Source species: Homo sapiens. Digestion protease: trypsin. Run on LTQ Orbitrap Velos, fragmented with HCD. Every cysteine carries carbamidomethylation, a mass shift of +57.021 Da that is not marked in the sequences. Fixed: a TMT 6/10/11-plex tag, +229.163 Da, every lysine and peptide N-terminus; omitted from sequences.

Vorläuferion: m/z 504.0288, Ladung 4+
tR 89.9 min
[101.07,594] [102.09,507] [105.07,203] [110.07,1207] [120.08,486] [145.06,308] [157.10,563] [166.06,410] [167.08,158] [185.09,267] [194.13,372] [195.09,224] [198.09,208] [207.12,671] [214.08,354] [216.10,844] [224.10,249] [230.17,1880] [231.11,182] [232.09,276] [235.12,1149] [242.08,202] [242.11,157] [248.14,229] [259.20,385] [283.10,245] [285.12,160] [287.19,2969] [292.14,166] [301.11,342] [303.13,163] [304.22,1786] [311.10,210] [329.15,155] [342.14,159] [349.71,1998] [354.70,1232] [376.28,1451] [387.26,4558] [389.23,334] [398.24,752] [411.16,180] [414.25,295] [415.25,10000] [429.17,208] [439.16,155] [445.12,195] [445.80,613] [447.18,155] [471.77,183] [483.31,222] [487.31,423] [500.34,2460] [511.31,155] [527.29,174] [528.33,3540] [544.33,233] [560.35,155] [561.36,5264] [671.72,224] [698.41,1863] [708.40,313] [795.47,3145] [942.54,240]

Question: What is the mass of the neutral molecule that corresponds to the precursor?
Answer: Applying (m/z − 1.00728) × 4 yields 2012.086 Da.

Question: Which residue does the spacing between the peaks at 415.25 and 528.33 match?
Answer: Observed difference: 113.08. Matching residue: leucine or isoleucine (L/I). Residue mass: 113.08.

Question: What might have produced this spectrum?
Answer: GQLPSGSSQFPHGQK
Conf.: 99%

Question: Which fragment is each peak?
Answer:
b2+: 415.25
y3+: 561.36
a2+: 387.26
b3+: 528.33
y5+: 795.47
b1+: 287.19
a3+: 500.34
y4++: 349.71
intact tag: 230.17
y4+: 698.41
y1+: 376.28
imm H: 110.07
PH internal: 235.12
SQ internal: 216.10
y5++: 398.24
PH-CO internal: 207.12
imm Q: 101.07
PS-CO internal: 157.10
imm F: 120.08
y2-NH3+: 487.31
a1+: 259.20
SGS-H2O internal: 214.08
SG internal: 145.06
SGS internal: 232.09
PS internal: 185.09
PSG-H2O internal: 224.10
y6+: 942.54
y3-NH3+: 544.33
HG internal: 195.09
SQ-H2O internal: 198.09
y6++: 471.77
y7-NH3++: 527.29
PHG internal: 292.14
SSQ internal: 303.13
SSQ-H2O internal: 285.12
PS-H2O internal: 167.08
PSG internal: 242.11
b3-NH3+: 511.31
PSGS internal: 329.15